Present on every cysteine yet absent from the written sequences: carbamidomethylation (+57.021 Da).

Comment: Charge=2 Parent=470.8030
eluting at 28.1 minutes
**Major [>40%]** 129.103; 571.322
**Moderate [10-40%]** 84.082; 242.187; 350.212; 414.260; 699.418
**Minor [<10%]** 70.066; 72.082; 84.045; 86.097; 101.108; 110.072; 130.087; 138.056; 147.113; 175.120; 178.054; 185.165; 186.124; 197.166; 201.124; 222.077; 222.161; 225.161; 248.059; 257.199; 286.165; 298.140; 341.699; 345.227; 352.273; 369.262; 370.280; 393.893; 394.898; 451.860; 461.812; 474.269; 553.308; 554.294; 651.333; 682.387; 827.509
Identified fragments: 70.07 imm(P), 72.08 imm(V), 84.05 imm(E-H2O), 84.08 imm(K-NH3), 86.10 imm(L/I), 101.11 imm(K), 175.12 y1, 225.16 b2-NH3, 242.19 b2, 257.20 internal KK, 286.17 y5(2+), 298.14 internal PEA, 341.70 y6-NH3(2+), 345.23 y3, 350.21 y6(2+), 352.27 b3-H2O, 370.28 b3, 414.26 y7(2+), 474.27 y4, 553.31 y5-H2O, 554.29 y5-NH3, 571.32 y5, 682.39 y6-NH3, 699.42 y6, 827.51 y7
Likeliest peptide: LKKPEAVR - confident
Modified residues: none
Calculated monoisotopic mass: 939.5866 Da
Error: +5.2 ppm
Bond coverage: 6 of 7
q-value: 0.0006
Source protein: Protein SGT1 homolog (SUGT1, Q9Y2Z0)
Measured neutral mass: 939.591 Da

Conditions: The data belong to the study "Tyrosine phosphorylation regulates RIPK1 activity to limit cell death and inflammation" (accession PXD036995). Sample organism: Homo sapiens. The study asks how tyrosine phosphorylation of RIPK1 regulates TNF-induced cell death and inflammation. For the proteomics part, Flag-tagged human RIPK1 was overexpressed in HEK293T cells and immunoprecipitated to identify associated proteins, including candidate kinases, by LC-MS/MS of excised gel bands. Digestion: trypsin. Measured on Orbitrap Fusion (HCD).